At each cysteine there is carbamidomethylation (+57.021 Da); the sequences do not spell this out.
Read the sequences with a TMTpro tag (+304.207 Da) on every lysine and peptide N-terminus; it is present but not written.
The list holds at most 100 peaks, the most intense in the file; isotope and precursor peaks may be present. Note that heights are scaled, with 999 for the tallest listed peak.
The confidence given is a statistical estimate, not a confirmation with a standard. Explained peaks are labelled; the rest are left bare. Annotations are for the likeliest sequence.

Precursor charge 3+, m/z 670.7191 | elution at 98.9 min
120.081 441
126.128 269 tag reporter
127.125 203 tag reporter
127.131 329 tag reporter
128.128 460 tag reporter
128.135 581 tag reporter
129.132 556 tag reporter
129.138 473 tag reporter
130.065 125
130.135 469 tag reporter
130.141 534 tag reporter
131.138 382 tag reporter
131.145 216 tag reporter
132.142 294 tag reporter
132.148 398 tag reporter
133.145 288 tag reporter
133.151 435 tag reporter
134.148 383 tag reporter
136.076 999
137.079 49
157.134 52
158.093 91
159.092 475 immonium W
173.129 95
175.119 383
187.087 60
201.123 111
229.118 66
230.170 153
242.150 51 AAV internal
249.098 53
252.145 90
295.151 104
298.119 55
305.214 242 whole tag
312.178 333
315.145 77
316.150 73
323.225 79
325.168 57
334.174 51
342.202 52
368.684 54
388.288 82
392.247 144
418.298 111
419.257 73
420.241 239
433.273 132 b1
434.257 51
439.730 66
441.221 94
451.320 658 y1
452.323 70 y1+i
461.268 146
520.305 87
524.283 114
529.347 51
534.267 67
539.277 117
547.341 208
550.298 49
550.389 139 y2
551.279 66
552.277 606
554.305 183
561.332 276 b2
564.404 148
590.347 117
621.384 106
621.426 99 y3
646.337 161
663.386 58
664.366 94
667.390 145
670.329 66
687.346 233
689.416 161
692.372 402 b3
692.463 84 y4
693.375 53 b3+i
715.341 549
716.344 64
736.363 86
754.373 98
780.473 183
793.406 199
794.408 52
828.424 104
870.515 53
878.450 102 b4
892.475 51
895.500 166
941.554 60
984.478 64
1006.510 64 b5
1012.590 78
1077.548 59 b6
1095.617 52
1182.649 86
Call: QQMWQAIQAAVK
Assignment confidence: 0.99
Elemental formula: C78[13C]14H150N20[15N]4O23S; Calculated mass: 2009.1377 Da; Backbone bonds with an ion: 10 of 11; Precursor neutral mass: 2009.135 Da

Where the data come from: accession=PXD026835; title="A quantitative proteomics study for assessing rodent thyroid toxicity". Source species: Rattus norvegicus. The peptides come from proteins digested with trypsin. Which instrument and fragmentation? Q Exactive HF and HCD.